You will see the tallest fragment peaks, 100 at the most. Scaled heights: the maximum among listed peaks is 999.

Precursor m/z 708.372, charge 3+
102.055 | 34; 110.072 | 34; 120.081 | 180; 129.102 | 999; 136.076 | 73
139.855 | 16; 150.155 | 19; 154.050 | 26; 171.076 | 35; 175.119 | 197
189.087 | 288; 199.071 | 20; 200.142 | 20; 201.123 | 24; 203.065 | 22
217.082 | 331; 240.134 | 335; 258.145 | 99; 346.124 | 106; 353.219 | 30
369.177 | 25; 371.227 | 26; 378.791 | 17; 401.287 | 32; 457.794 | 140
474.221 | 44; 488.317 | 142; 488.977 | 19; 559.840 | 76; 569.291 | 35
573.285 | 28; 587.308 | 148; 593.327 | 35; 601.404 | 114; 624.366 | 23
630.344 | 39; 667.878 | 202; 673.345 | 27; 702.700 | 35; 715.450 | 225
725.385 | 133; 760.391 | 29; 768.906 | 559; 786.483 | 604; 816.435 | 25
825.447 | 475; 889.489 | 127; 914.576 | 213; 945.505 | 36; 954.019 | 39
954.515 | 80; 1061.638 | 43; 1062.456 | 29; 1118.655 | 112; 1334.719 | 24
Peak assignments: 175.119 y1 +R, 401.287 y3 +LL, 488.317 y4 +S, 601.404 y5 +L, 715.450 y6 +N, 786.483 y7 +A, 914.576 y8 +K, 457.794 y8++, 1061.638 y9 +F, 1118.655 y10 +G, 559.840 y10++, 624.366 y11++ +E, 1334.719 y12 +S, 667.878 y12++, 725.385 y13++ +D, 768.906 y14++ +S, 825.447 y15++ +I, 889.489 y16++ +K, 954.019 y17++ +E, 217.082 b2 +SE, 346.124 b3 +E, 474.221 b4 +K, 587.308 b5 +I, 1062.456 b10, 760.391 y14-NH3++, 816.435 y15-H2O++, 945.505 y17-NH3++, 199.071 b2-H2O, 569.291 b5-H2O, 189.087 a2, 702.700 prec-NH3+++, 201.123 int IS, 203.065 int SD, 240.134 int EK-H2O, 258.145 int EK, 353.219 int EKI-H2O, 371.227 int EKI, 102.055 imm. E, 120.081 imm. F, 954.515 y17++ M+1
Interpretation: SEEKISDSEGFKANLSLLR (very high, 99%)
Formula: C91H151N25O33 | Calculated monoisotopic mass: 2122.0906 Da | Backbone bonds with an ion: 16 of 18 | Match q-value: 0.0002 | Taxon: Homo sapiens

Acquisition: The sample under study is from Homo sapiens. Experimental condition: run type: fraction series; material: kidney cortex biopsy, pooled; fraction: gel slice 08. Enzyme used for proteolysis: trypsin. Instrument of acquisition: Q Exactive HF.